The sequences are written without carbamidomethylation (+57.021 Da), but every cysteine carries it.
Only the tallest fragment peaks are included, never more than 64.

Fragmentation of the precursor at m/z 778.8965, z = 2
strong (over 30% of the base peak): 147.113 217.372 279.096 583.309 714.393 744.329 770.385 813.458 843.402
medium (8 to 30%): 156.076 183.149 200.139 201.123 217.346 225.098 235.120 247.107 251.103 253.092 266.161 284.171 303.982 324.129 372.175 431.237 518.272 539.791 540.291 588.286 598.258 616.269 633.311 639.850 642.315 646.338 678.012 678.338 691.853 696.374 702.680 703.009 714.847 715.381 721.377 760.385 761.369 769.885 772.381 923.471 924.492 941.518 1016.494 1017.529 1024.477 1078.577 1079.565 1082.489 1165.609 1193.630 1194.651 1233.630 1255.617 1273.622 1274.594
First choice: DYLSHQVPVSFHK
Confidence in the match: 99%
Theoretical neutral mass: 1555.7783 Da
Mass error: +0.1 ppm
Share of listed intensity explained: 61%
Backbone bonds with an ion: 11 of 12
Observed mass: 1555.778 Da
Order not shown by the fragments: P8-V9
Assignments: {"147.113": "y1+", "201.123": "internal LS", "225.098": "internal SH", "251.103": "a2+", "266.161": "y2-H2O+", "279.096": "b2+", "284.171": "y2+", "431.237": "y3+", "518.272": "y4+", "539.791": "y9++", "540.291": "y9++ M+1", "583.309": "y10++", "598.258": "b5-H2O+", "616.269": "b5+", "639.850": "y11++", "696.374": "y6-H2O+", "714.393": "y6+", "721.377": "y12++", "744.329": "b6+", "769.885": "p-H2O++", "770.385": "p-NH3++", "813.458": "y7+", "843.402": "b7+", "924.492": "y8-NH3+", "941.518": "y8+", "1078.577": "y9+", "1165.609": "y10+", "1255.617": "b11-H2O+", "1273.622": "b11+"}

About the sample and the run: Origin (species): Bos taurus. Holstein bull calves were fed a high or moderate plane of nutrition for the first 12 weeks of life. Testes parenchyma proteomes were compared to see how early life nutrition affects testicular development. The sample: material: testes parenchyma. For digestion, trypsin was used. Note that the data were acquired on Q Exactive with HCD fragmentation.